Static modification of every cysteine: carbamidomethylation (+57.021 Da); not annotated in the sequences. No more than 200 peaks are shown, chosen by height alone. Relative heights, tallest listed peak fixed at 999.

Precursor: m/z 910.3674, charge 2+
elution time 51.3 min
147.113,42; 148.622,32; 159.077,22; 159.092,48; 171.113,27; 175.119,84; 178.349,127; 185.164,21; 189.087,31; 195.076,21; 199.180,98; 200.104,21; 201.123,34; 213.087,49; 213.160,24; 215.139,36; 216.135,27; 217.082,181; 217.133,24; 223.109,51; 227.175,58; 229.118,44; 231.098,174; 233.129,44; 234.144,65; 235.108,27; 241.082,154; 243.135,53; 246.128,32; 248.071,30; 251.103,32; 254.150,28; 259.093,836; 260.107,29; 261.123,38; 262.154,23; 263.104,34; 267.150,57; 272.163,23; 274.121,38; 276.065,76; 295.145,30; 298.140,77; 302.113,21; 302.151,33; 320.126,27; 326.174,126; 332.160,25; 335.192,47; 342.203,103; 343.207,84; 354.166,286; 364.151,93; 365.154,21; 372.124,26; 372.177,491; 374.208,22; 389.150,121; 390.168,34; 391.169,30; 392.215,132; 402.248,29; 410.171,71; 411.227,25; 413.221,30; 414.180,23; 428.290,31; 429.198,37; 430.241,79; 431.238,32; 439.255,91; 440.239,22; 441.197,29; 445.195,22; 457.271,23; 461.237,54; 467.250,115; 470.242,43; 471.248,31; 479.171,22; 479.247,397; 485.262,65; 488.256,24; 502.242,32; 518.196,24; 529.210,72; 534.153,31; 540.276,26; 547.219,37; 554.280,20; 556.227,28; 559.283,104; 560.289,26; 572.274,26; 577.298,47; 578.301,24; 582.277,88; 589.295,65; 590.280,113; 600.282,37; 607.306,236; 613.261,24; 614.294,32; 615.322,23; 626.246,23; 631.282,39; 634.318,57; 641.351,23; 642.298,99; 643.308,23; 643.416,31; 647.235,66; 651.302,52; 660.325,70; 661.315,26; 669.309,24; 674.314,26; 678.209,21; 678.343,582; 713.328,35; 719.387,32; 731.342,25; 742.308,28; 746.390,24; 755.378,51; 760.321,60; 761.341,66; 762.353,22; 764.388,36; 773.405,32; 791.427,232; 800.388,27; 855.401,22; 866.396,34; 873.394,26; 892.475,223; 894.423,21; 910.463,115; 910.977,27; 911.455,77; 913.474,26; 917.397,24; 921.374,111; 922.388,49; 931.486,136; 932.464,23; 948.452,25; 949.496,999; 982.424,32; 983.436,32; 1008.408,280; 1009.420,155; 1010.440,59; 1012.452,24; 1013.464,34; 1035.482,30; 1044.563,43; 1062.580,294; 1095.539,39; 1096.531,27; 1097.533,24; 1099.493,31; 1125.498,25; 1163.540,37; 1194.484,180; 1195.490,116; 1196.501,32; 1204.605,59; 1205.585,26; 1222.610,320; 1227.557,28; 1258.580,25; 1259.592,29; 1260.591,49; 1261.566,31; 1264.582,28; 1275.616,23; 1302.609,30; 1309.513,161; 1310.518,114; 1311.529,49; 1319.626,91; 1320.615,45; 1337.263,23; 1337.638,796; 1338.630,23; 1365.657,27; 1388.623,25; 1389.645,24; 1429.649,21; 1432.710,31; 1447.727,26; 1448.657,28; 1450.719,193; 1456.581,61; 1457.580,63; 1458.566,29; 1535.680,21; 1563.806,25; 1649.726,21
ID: TDFFDWSCSDESPAR (firm)
Modified residues: only the fixed ones; Molecular formula: C78H106N20O29S; Monoisotopic mass: 1818.7155 Da; Backbone bonds with an ion: 11 of 14; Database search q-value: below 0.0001; From protein: Pyruvate kinase (AXX17_At5g55530, A0A178UH02); Species: Arabidopsis thaliana
Peak annotations: Imm-W at 159.092, y_1 at 175.119, a_2 at 189.087, b_2 at 217.082, b_3 at 364.151, b_3 isotope at 365.154, y_4 at 430.241, y_5 at 559.283, y_5 isotope at 560.289, b_5 at 626.246, y_6 at 674.314, y_7 at 761.341, y_8 at 921.374, y_9 at 1008.408, y_9 isotope at 1009.420, y_10 at 1194.484, y_10 isotope at 1195.490, y_10 2nd isotope at 1196.501, y_11 at 1309.513, y_11 isotope at 1310.518, y_11 2nd isotope at 1311.529, y_12 at 1456.581, y_12 isotope at 1457.580

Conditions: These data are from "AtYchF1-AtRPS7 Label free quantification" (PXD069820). Species of origin: Arabidopsis thaliana. The digestion used trypsin. Mass spectrometer Orbitrap Fusion Lumos, fragmentation HCD.